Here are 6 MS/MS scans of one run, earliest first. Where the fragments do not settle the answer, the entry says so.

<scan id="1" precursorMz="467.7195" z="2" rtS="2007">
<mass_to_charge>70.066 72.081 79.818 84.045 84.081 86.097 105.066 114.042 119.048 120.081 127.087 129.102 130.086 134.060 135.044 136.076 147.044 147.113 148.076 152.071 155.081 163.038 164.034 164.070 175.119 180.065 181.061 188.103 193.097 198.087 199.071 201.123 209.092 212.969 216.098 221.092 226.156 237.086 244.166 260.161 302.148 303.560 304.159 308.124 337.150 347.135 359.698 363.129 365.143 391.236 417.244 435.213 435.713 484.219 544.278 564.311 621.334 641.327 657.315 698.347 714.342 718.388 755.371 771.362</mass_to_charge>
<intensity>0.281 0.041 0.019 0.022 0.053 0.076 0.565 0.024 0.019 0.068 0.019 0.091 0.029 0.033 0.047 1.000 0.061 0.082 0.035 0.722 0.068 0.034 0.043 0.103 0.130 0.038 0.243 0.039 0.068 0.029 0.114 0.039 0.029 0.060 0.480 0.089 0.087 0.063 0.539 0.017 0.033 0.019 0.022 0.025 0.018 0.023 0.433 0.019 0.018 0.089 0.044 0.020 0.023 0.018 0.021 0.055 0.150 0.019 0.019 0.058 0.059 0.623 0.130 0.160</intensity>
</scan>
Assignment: unknown

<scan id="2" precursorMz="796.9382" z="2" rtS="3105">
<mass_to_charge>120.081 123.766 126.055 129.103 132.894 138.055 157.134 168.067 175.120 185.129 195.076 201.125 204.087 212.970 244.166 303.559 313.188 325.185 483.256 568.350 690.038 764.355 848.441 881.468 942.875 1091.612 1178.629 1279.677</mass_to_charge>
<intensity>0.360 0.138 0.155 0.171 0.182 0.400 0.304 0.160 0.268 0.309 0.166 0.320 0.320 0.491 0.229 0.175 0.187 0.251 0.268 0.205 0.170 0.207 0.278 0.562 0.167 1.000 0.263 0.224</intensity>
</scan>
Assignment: ALQTSPLPSEGPGLPK at M+1, 0.90
Elemental formula: C71H118N18O23; Calculated mass: 1590.8617 Da; Share of listed intensity explained: 50%; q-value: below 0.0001; Protein: Inositol hexakisphosphate and diphosphoinositol-pentakisphosphate kinase 1 (PPIP5K1, A7Z050)
Identified fragments: 129.103 [y1-H2O], 157.134 [a2], 185.129 [b2], 244.166 [y2], 313.188 [b3], 325.185 [internal GPGL], 483.256 [b5-H2O], 568.350 [y6], 881.468 [y9], 1091.612 [y11], 1178.629 [y12], 1279.677 [y13]

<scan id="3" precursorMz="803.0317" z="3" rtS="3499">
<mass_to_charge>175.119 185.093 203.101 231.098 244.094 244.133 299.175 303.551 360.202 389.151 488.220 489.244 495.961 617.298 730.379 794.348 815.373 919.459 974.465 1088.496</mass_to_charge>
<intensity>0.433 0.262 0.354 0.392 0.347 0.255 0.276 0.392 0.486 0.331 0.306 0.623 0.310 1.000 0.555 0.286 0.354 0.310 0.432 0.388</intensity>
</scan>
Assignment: ETVGDLEAINEM[+15.9949]NDELQENAR at M+1, 0.90
Elemental formula: C96H156N28O42S; Calculated mass: 2405.0653 Da; Share of listed intensity explained: 66%; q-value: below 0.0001; Protein: Dynactin subunit 1 (DCTN1, A0A3Q1LJA4)
Identified fragments: 175.119 [y1], 203.101 [a2], 231.098 [b2], 244.094 [internal NE], 360.202 [y3], 489.244 [y4], 617.298 [y5], 730.379 [y6], 815.373 [b8], 974.465 [y8], 1088.496 [y9]

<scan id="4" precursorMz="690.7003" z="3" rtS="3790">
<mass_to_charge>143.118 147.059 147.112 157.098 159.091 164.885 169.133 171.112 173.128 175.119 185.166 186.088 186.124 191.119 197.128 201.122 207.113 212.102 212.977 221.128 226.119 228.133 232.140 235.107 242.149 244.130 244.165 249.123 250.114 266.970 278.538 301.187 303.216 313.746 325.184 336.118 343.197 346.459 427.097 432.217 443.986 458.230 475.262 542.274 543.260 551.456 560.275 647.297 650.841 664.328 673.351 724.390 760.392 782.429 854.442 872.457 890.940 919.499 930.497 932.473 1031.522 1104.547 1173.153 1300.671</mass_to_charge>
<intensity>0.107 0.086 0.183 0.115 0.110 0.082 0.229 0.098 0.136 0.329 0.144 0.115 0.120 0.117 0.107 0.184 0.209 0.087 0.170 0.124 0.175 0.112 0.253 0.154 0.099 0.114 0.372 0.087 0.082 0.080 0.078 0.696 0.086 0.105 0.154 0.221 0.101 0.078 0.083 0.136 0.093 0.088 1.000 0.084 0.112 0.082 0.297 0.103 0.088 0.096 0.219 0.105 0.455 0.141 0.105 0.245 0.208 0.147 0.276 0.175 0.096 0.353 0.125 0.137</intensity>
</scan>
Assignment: GVSVLQGQPVC[+71.0371]GLSLQAEGR at M+1, 0.98
Elemental formula: C87H149N27O29S; Calculated mass: 2068.0735 Da; Share of listed intensity explained: 31%; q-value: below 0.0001; Protein: Protoporphyrinogen oxidase (PPOX, P56602)
Identified fragments: 157.098 [b2], 175.119 [y1], 226.119 [b3-H2O], 232.140 [y2], 244.130 [b3], 325.184 [b4-H2O], 343.197 [b4], 432.217 [y4], 542.274 [y5-H2O], 543.260 [y5-NH3], 560.275 [y5], 650.841 [y12++], 673.351 [y6], 760.392 [y7], 930.497 [y9], 1104.547 [y10], 1300.671 [y12]

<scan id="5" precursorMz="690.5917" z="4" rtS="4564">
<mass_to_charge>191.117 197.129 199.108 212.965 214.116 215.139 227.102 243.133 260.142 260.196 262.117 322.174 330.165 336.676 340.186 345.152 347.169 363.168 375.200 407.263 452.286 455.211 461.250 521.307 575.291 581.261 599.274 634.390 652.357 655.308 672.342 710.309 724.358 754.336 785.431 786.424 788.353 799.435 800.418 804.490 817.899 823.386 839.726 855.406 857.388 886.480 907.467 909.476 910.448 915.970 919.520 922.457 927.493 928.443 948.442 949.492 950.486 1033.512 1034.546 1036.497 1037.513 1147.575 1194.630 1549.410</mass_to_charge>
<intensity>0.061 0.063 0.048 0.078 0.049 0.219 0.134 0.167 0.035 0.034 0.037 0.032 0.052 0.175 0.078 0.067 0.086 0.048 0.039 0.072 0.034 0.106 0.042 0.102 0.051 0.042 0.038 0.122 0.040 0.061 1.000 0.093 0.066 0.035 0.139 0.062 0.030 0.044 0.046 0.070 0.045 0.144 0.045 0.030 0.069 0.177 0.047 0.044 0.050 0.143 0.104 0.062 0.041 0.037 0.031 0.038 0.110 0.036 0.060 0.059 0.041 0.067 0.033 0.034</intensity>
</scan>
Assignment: IEPELDGSSPVTSHDSSTN[+0.9840]GLINFIK at M+1, 0.90
Elemental formula: C119H188N30O45; Calculated mass: 2757.3345 Da; Share of listed intensity explained: 28%; Protein: Glucose-6-phosphate isomerase (GPI, Q3ZBD7)
Identified fragments: 215.139 [a2], 243.133 [b2], 260.196 [y2], 322.174 [b3-H2O], 340.186 [b3], 375.200 [internal INF], 407.263 [y3], 455.211 [internal PELD], 521.307 [y4], 634.390 [y5], 804.490 [y7], 817.899 [y15++], 823.386 [b8-H2O], 915.970 [y17++], 919.520 [y8], 1194.630 [y11]

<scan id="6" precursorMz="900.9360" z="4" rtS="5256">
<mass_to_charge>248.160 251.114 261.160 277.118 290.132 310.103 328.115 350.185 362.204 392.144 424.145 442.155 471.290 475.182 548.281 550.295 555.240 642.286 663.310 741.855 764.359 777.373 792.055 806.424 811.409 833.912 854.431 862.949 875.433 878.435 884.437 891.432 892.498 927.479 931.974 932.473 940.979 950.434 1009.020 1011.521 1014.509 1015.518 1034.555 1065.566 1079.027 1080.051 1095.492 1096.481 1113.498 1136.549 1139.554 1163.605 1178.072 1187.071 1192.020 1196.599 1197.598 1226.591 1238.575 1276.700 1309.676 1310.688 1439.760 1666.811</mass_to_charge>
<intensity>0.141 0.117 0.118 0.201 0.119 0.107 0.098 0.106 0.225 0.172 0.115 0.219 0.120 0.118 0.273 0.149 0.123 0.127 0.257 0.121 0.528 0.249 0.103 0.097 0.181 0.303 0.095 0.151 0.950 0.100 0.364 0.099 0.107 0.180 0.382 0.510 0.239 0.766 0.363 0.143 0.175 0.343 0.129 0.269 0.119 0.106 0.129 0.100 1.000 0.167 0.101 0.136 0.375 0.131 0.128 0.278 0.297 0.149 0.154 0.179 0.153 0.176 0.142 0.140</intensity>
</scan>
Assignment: HTVYETGTLSHPFAITIFE[+14.0157]DTIYWTDWNTK, 0.25 / none of these, 0.75
Identified fragments: 248.160 [y2], 362.204 [y3], 548.281 [y4], 663.310 [y5], 764.359 [y6], 878.435 [b16++], 884.437 [b23+++], 950.434 [y7], 1080.051 [b19++], 1095.492 [y8-H2O], 1096.481 [y8-NH3], 1113.498 [y8], 1139.554 [y18++]

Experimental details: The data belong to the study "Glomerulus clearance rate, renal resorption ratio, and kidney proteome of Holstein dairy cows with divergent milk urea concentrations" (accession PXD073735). Species: Bos taurus. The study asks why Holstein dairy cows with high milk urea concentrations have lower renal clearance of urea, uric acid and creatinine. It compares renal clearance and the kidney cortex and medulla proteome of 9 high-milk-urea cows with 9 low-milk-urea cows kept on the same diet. Recorded for this sample: strain: German Holstein; material: kidney cortex and medulla; medium: total mixed ration, 15% crude protein. Digestion: trypsin. Acquisition was done on Q Exactive HF.